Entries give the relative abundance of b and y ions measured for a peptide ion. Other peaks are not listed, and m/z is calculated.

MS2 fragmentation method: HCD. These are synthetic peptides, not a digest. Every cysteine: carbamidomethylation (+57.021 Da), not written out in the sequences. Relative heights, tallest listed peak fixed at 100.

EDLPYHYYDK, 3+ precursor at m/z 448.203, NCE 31
147.113 37 y1
245.077 10 b2
262.140 25 y2
363.166 23 y5++
425.203 27 y3
444.698 25 y6++
493.224 100 y7++
549.766 6 y8++
588.266 38 y4
725.325 47 y5
888.389 30 y6
985.441 9 y7

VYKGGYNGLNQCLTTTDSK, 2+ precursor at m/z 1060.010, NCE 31
147.113 12 y1
234.145 100 y2
263.139 15 b2
349.172 51 y3
448.255 22 b4
450.219 52 y4
505.277 18 b5
551.267 66 y5
652.315 89 y6
668.340 33 b6
765.399 21 y7
925.430 44 y8
1053.488 16 y9
1167.531 33 y10
1280.615 12 y11
1337.637 60 y12

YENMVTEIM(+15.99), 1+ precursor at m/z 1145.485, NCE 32
166.053 33 y1
279.137 54 y2
293.113 29 b2
407.156 100 b3
509.228 18 y4
538.197 27 b4
637.265 11 b5
738.313 4 b6
867.355 6 b7

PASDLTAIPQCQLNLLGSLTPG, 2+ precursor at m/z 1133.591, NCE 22
173.092 15 y2
274.140 8 y3
371.156 4 b4
484.240 5 b5
531.277 1 y6
585.288 3 b6
656.325 21 b7
769.409 100 b8
994.520 1 b10
1154.551 1 b11
1497.773 37 y14
1610.857 3 y15

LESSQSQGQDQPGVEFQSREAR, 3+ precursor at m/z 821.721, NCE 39
175.119 35 y1
243.134 46 b2
246.156 47 y2
330.166 12 b3
375.199 9 y3
447.233 15 y7++
511.754 4 y8++
589.799 12 y10++
638.326 82 y11++
702.355 100 y12++
759.868 14 y13++
760.347 8 b7
823.898 7 y14++
852.408 45 y15++
893.459 10 y7
916.438 9 y16++
959.954 32 y17++
1022.501 5 y8
1067.499 7 y19++
1111.015 14 y20++
1175.536 4 y21++
1275.644 9 y11

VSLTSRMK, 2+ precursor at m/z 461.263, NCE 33
147.113 32 y1
187.108 30 b2
278.153 2 y2
311.671 6 y5++
368.213 21 y6++
411.729 33 y7++
434.254 2 y3
521.286 31 y4
622.334 100 y5
644.373 4 b6
735.418 64 y6
775.413 2 b7
822.450 82 y7

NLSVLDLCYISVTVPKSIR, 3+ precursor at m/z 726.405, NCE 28
175.119 7 y1
228.134 27 b2
315.166 8 b3
414.235 4 b4
493.803 4 y9++
600.383 30 y5
699.451 6 y6
711.892 13 y12++
768.434 14 y13++
800.499 17 y7
825.948 34 y14++
882.490 53 y15++
899.567 6 y8
932.024 27 y16++
975.540 100 y17++
986.599 34 y9
1099.683 17 y10
1262.747 7 y11
1422.777 5 y12

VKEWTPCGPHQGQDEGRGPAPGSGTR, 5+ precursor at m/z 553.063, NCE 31
175.119 21 y1
210.614 7 y4++
228.171 25 b2
276.167 6 y2
287.651 69 y6++
322.674 3 b5++
333.188 20 y3
357.213 21 b3
420.220 37 y4
477.242 100 y5
478.257 21 y10++
506.768 39 y11++
543.293 8 b4
569.603 9 y17+++
571.289 42 y12++
574.294 35 y6
601.954 8 y18+++
620.961 13 y19+++
628.803 40 y13++
644.340 11 b5
645.331 9 y7
673.974 5 b18+++
674.305 26 y20+++
689.322 9 b12++
706.656 46 y21+++
721.343 27 y15++
730.004 12 b20+++
740.338 6 y22+++
785.372 14 y16++
799.406 8 y9
902.428 8 y18++
930.938 8 y19++

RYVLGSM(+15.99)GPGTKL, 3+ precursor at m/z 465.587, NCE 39
132.102 16 y1
210.124 3 b3++
258.163 19 y5++
260.197 34 y2
266.666 3 b4++
286.674 2 y6++
295.176 2 b5++
320.172 24 b2
338.692 1 b6++
360.191 2 y7++
361.245 8 y3
418.266 22 y4
419.240 100 b3
515.319 29 y5
532.324 36 b4
572.340 36 y6
589.346 58 b5
676.378 32 b6
719.376 3 y7
806.408 1 y8
823.413 1 b7
863.429 2 y9
880.435 3 b8

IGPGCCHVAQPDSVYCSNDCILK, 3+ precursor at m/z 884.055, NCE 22
147.113 13 y1
171.113 4 b2
260.197 14 y2
325.187 3 b4
373.281 6 y3
391.657 3 b7++
476.710 5 b9++
485.218 8 b5
505.226 14 y8++
533.312 9 y4
540.739 59 b10++
586.757 42 y9++
589.266 4 b11++
646.779 26 b12++
648.339 4 y5
690.295 44 b13++
739.829 48 b14++
762.381 12 y6
782.307 7 b7
785.847 100 y13++
821.361 39 b15++
849.413 46 y7
849.877 10 y14++
881.376 12 b8
885.395 18 y15++
901.376 15 b16++
944.892 5 b17++
952.413 18 b9
1009.444 68 y8
1080.471 58 b10
1139.443 4 b20++
1163.490 4 y19++
1172.507 84 y9
1192.000 4 y20++
1195.985 8 b21++
1240.527 7 y21++
1252.527 5 b22++
1271.576 10 y10
1358.608 15 y11
1473.635 5 y12
1478.651 8 b14
1570.688 15 y13

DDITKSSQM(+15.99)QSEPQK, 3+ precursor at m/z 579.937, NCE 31
147.113 24 y1
231.061 47 b2
344.145 14 b3
372.224 69 y3
445.193 11 b4
501.267 8 y4
588.299 35 y5
647.309 22 y11++
697.833 100 y12++
716.357 26 y6
754.375 54 y13++
863.393 9 y7
875.411 9 b8
1165.515 12 y10